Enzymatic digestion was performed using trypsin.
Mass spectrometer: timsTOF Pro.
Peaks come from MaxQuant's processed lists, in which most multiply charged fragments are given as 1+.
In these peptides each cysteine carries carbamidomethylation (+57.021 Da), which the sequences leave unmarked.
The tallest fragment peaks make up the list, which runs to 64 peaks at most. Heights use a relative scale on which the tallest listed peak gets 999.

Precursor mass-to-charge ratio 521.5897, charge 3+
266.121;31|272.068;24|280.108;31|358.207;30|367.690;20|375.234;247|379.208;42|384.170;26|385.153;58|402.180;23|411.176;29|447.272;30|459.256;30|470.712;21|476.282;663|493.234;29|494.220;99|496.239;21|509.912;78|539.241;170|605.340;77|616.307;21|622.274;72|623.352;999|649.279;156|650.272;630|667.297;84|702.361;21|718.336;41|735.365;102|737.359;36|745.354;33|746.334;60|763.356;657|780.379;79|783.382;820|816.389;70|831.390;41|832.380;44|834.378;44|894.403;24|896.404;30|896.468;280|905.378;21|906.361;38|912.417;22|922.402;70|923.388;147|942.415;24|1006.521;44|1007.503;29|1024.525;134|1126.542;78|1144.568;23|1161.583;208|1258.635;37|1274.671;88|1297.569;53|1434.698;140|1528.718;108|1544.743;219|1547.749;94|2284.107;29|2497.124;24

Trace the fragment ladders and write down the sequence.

Charge 3+ and m/z 521.5897 put the neutral mass of the precursor at 1561.747 Da.

Here is the y series, read from the C-terminus and starting from water plus a proton (19.018):
y? 375.234: +356.216 = an unassigned stretch
y? 476.282: +101.048 = T
y? 623.352: +147.070 = F
y? 783.382: +160.030 = C(+57.02)
y? 896.468: +113.086 = L/I
y? 1024.525: +128.057 = Q
y? 1161.583: +137.058 = H
y? 1274.671: +113.088 = L/I
y? 1434.698: +160.027 = C(+57.02)
Delta (MH+ - last y): 128.06 = Q

We read the b series from the N-terminus, starting from a proton (1.007):
b? 402.180: +401.173 = an unassigned stretch
b? 539.241: +137.061 = H
b? 667.297: +128.056 = Q
b? 780.379: +113.082 = L/I

Partial sequence: QCLHQLCFT<gap 356.216>. I and L are not distinguished.

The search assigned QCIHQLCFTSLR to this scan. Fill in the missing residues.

SLR accounts for the 356.216 gap (calc. 356.217).
Peptide mass: 1561.749 Da (calculated).

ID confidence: near certain
Fragment annotation: 623.352 (y5+); 783.382 (y6+); 476.282 (y4+); 763.356 (b6-NH3+); 650.272 (b5-NH3+); 896.468 (y7+); 375.234 (y3+); 1161.583 (y9+); 539.241 (b4+); 649.279 (b5-H2O+); 923.388 (b7-NH3+); 1434.698 (y11+); 1024.525 (y8+); 1274.671 (y10+); 667.297 (b5+); 780.379 (b6+); 605.340 (y5-H2O+); 922.402 (b7-H2O+); 385.153 (b3-NH3+); 1006.521 (y8-H2O+); 379.208 (internal-IHQ); 459.256 (y4-NH3+); 358.207 (y3-NH3+); 1007.503 (y8-NH3+); 384.170 (b3-H2O+); 272.068 (b2-NH3+); 1144.568 (y9-NH3+); 402.180 (b3+); 470.712 (b7++)